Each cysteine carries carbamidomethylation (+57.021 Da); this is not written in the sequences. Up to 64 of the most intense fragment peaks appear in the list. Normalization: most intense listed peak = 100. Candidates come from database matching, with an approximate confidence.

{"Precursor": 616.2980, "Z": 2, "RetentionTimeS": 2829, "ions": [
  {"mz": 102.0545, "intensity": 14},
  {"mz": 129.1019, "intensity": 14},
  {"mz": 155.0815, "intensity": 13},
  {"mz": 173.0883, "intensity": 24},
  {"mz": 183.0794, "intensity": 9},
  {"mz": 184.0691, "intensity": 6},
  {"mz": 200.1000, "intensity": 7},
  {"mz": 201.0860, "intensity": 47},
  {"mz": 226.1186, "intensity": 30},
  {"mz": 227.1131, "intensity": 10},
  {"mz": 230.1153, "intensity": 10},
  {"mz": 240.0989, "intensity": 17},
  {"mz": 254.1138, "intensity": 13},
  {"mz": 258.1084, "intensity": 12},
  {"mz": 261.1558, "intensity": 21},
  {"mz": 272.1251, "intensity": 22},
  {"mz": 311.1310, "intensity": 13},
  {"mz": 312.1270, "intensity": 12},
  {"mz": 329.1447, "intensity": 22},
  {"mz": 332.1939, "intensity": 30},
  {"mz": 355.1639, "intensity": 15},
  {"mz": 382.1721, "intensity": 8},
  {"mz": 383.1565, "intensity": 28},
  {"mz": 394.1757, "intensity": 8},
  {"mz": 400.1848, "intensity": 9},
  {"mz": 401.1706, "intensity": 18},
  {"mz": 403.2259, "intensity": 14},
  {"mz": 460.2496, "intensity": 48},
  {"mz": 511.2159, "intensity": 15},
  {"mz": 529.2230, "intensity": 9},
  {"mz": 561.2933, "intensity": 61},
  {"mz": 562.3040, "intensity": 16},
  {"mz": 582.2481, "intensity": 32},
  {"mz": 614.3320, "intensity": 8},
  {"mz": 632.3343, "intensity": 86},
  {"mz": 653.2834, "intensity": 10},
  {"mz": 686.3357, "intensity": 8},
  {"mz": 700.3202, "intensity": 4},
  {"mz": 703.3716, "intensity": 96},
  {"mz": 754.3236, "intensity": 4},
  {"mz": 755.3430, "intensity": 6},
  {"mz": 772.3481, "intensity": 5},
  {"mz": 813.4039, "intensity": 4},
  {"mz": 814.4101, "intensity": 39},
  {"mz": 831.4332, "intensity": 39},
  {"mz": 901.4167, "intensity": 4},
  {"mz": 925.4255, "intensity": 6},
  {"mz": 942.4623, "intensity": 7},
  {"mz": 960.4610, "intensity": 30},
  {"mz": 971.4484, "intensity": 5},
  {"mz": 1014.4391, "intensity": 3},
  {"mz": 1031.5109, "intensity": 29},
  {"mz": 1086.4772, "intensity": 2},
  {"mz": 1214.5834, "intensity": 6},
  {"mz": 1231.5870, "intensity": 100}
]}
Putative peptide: EAAEQAATGAANK, very high
Chemical formula: C49H82N16O21
Calculated mass: 1230.5840 Da
Error: -2.1 ppm
Explained intensity: 83%
Order not shown by the fragments: E1-A2, N12-K13
Peak annotations:
102.0545	a1
129.1019	y1-H2O
183.0794	b2-H2O
201.0860	b2
230.1153	ATG internal
240.0989	EQ-H2O internal
254.1138	b3-H2O
258.1084	EQ internal
261.1558	y2
272.1251	b3
329.1447	AEQ internal
332.1939	y3
383.1565	b4-H2O
400.1848	AAEQ internal
401.1706	b4
403.2259	y4
460.2496	y5
511.2159	b5-H2O
529.2230	b5
561.2933	y6
582.2481	b6-H2O
614.3320	y7-H2O
632.3343	y7
653.2834	b7-H2O
686.3357	y8-NH3
703.3716	y8
754.3236	b8-H2O
772.3481	b8
814.4101	y9-NH3
831.4332	y9
942.4623	y10-H2O
960.4610	y10
971.4484	b11
1031.5109	y11
1231.5870	p

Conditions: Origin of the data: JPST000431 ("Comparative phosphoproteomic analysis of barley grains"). The study asks how abscisic acid signalling through protein phosphorylation changes during after-ripening, when barley seed dormancy is lost. Phosphoproteomes of embryos from barley grains were compared. Conditions of this sample: organism: Hordeum vulgare; material: seed embryo; extract: phosphopeptide enrichment (HAMMOC). Digestion protease: trypsin. Tandem mass spectra were obtained on TripleTOF 5600.